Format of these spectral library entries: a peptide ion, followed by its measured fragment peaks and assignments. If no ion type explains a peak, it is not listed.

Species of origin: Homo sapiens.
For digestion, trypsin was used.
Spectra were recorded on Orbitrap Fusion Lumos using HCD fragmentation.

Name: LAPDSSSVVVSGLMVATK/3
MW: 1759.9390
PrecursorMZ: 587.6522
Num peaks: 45
129.102 3 y1-H2O
147.113 4 y1
157.133 18 a2
159.113 3 int. SV-CO
171.149 7 int. VV-CO
185.092 3 int. PD-CO
185.128 16 b2
187.108 6 int. SV
199.144 4 int. VV
201.123 6 y4-NH3++
213.087 9 int. PD
248.160 9 y2
258.145 5 int. SGL
282.108 3 int. PDS-H2O
300.119 9 int. PDS
302.153 4 int. GLM
319.197 16 y3
357.213 2 int. VSGL
387.151 7 int. PDSS
389.185 5 int. SGLM
403.725 2 y8++
418.266 14 y4
444.258 2 y9-H2O++
474.182 6 int. PDSSS
531.295 2 y5-H2O
549.307 23 y5
553.263 2 b6-H2O
573.252 25 int. PDSSSV
640.294 7 b7-H2O
658.304 6 b7
662.391 12 y6
701.396 2 y7-H2O
719.412 52 y7
729.376 3 a8
739.362 12 b8-H2O
757.372 18 b8
788.434 5 y8-H2O
788.918 3 y16++
806.444 100 y8
828.448 2 a9
838.430 5 b9-H2O
856.441 13 b9
887.502 4 y9-H2O
905.513 43 y9
1004.581 14 y10
How sure: near certain

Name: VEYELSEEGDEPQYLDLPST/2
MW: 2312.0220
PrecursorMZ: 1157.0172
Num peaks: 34
136.076 10 imm. Y
189.087 4 y2-H2O
201.123 4 a2
207.097 13 y2
229.118 9 b2
286.139 9 y3-H2O
298.176 2 int. LPS
304.150 100 y3
346.125 2 int. SEE
355.161 3 int. EPQ
389.182 10 int. PQY
392.181 11 b3
404.146 3 int. EYE-H2O
406.196 4 int. YEL
417.234 10 y4
422.156 4 int. EYE
493.230 3 a4
502.266 8 int. PQYL
505.267 3 int. YLDL
521.224 8 b4
535.242 4 int. EYEL
606.313 3 a5
617.293 37 int. PQYLD
634.308 7 b5
703.330 2 b6-H2O
721.340 2 b6
730.378 15 int. PQYLDL
832.366 3 b7-H2O
850.383 4 b7
961.418 2 b8-H2O
979.424 4 b8
1033.525 7 y9
1262.517 2 b11-H2O
1280.512 6 b11
How sure: near certain

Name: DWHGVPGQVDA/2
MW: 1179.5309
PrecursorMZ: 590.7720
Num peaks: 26
110.071 4 imm. H
159.092 3 imm. W
187.071 10 y2-H2O
205.082 33 y2
283.140 24 int. PGQ
286.140 3 y3-H2O
294.156 7 int. HGV
304.150 6 y3
375.172 3 b7++
382.209 9 int. VPGQ
430.688 4 b8-NH3++
439.172 10 b3
439.202 20 b8++
488.734 3 b9++
496.194 37 b4
497.236 21 int. PGQVD
567.268 18 a5
577.252 3 b5-H2O
586.284 23 y6
595.263 100 b5
692.314 3 b6
749.336 9 b7
849.401 5 a8
877.396 57 b8
948.472 4 a9
976.464 14 b9
How sure: near certain